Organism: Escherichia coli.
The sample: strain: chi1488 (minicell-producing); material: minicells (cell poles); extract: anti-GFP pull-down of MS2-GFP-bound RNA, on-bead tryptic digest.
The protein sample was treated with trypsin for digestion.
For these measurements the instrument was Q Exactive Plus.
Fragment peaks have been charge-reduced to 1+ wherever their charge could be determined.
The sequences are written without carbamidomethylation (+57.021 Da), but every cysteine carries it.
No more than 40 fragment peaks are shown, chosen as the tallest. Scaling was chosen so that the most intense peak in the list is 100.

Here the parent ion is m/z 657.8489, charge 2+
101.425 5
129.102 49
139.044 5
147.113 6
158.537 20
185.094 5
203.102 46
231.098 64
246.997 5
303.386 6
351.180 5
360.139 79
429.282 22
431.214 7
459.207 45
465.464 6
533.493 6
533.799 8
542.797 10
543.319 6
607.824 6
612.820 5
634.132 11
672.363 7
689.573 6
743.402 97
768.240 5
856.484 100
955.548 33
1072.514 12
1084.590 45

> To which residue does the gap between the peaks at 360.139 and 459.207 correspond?
The difference is 99.068, which corresponds to valine (V), residue mass 99.068.

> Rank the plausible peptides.
TEEVIAENPGKK - 99%

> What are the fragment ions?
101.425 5 none
129.102 49 y1-H2O
139.044 5 none
147.113 6 y1
158.537 20 none
185.094 5 none
203.102 46 a2
231.098 64 b2
246.997 5 none
303.386 6 none
351.180 5 none
360.139 79 b3
429.282 22 y4
431.214 7 a4
459.207 45 b4
465.464 6 none
533.493 6 none
533.799 8 y10-H2O 2+
542.797 10 y10 2+
543.319 6 y5
607.824 6 none
612.820 5 none
634.132 11 none
672.363 7 y6
689.573 6 none
743.402 97 y7
768.240 5 none
856.484 100 y8
955.548 33 y9
1072.514 12 none
1084.590 45 y10

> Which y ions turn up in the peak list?
y1, y4, y5, y6, y7, y8, y9 and y10.